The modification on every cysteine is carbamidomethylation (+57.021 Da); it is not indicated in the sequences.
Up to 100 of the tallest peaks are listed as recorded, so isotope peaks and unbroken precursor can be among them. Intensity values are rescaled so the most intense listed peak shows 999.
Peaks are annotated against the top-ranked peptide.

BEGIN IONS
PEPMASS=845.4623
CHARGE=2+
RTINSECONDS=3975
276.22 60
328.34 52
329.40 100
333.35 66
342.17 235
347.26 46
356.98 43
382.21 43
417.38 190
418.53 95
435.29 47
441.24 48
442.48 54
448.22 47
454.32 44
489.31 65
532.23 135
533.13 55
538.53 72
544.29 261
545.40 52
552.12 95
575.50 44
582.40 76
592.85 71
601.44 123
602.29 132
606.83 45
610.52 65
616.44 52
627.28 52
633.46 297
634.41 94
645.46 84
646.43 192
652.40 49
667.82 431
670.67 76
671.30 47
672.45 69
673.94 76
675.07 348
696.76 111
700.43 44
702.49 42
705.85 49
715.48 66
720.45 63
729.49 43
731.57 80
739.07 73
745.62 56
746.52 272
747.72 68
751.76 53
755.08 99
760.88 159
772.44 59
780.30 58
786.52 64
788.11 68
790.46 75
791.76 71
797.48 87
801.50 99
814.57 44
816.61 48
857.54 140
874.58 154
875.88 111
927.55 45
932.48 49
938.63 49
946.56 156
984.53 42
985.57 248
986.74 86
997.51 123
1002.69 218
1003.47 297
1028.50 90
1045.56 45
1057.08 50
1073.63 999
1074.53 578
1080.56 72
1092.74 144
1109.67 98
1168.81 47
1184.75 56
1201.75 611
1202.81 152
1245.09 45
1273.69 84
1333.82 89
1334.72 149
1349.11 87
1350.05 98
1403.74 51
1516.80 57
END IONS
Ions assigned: y3 +LER 417.38; y4 +D 532.23; y5 +T 633.46; y6 +L 746.52; y7 +Q 874.58; y8 +Q 1002.69; y9 +A 1073.63; y10 +K 1201.75; y10^2+ 601.44; y11^2+ +F 675.07; y12^2+ +L 731.57; y13^2+ +L 788.11; b3 +DLL 342.17; b4 +F 489.31; b7 +KAQ 816.61; b11 1273.69; y5-NH3 616.44; y6-NH3 729.49; y7-NH3 857.54; y8-H2O 984.53; y8-NH3 985.57; y10-NH3 1184.75; b8-NH3 927.55; y4 iso1 533.13; y5 iso1 634.41; y8-NH3 iso1 986.74; y9 iso1 1074.53; y10 iso1 1202.81
Best hit: DLLFKAQQLTDLER
Conf.: 99%
PTMs: none; Formula: C75H124N20O24; Calculated monoisotopic mass: 1688.9097 Da; Precursor error: +0.2 ppm; Bonds covered: 11 of 13; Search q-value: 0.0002; From protein: Leucine zipper protein 2 (LUZP2, A0A8D0WZU1); Protein's organism: Sus scrofa; Precursor neutral mass: 1688.910 Da

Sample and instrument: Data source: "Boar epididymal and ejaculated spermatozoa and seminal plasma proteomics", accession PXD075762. The sample was prepared from Sus scrofa domesticus. Recorded for this sample: strain: Pietrain; material: epididymal spermatozoa; health: mature fertile; fraction: gel band 15; extract: SDS extraction, SDS-PAGE in-gel tryptic digest. Digestion protease: trypsin. Mass spectrometer LTQ Orbitrap Velos, fragmentation CID. Fragments were measured at unit resolution, so match them within 0.5 m/z.